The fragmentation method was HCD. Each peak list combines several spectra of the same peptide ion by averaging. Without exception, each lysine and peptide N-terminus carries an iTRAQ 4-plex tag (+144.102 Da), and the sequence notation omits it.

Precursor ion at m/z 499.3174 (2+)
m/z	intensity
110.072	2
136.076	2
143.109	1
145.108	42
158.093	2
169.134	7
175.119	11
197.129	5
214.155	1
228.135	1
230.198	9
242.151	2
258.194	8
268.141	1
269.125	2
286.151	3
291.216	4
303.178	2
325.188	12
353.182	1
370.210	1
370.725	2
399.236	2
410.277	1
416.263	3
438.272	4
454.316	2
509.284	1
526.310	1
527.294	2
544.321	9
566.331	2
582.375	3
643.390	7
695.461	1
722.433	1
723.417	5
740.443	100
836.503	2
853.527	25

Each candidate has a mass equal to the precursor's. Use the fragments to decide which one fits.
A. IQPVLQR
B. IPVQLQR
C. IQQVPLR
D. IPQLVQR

B

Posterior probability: 0.99
Peak identities:
* 740.443 = y6
* 145.108 = cleaved tag
* 325.188 = internal PVQ
* 175.119 = y1
* 544.321 = y4
* 230.198 = a1
* 258.194 = b1
* 643.390 = y5
* 169.134 = internal PV-CO
* 723.417 = y6-NH3
* 197.129 = internal PV
* 438.272 = internal PVQL
* 416.263 = y3
* 286.151 = y2-NH3
* 582.375 = b4
* 527.294 = y4-NH3
* 242.151 = internal QL
* 454.316 = b3
* 566.331 = internal PVQLQ
* 303.178 = y2
* 158.093 = y1-NH3
* 399.236 = y3-NH3
* 370.725 = y6 2+
* 228.135 = internal VQ
* 214.155 = internal QL-CO
* 526.310 = y4-H2O
* 695.461 = b5
* 370.210 = internal QLQ